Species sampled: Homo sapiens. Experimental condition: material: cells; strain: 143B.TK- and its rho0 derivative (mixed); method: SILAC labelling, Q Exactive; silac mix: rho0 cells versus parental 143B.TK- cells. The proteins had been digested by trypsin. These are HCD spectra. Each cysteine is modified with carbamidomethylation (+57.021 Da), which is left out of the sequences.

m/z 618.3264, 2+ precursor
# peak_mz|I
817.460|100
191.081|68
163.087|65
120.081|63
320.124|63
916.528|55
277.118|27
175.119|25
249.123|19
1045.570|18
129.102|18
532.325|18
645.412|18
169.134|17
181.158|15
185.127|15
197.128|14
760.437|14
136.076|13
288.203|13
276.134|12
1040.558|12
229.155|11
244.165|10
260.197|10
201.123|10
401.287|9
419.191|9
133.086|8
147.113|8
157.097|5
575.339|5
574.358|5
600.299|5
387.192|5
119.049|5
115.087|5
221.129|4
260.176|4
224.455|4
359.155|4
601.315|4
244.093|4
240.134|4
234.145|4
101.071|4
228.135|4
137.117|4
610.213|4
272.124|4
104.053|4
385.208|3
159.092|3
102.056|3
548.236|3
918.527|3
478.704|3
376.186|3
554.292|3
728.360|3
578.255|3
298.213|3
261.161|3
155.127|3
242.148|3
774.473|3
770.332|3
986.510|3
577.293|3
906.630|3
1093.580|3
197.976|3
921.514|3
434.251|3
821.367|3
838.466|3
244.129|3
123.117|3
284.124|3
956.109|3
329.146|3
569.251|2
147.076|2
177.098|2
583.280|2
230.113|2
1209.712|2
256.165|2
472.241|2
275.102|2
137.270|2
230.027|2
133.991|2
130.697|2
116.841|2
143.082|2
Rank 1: [+43.0058]-FEVGDIMLIR
Estimated confidence: 99%
Modifications: carbamylation on the N-terminus; Elemental formula: C55H90N14O16S; Theoretical neutral mass: 1234.6380 Da; Intensity explained: 59%; Protein: Purine nucleoside phosphorylase (PNP, P00491); Organism: Homo sapiens; Observed mass: 1234.638 Da
Marked peaks: imm E 102.056, imm M 104.053, imm F 120.081, int VG-CO 129.102, int VG 157.097, a1 163.087, y1 175.119, b1 191.081, int VGD 272.124, y2 288.203, b2 320.124, int VGDI 385.208, y3 401.287, b3 419.191, y4 532.325, y5 645.412, y6 760.437, y7 817.460, y8 916.528, y9 1045.570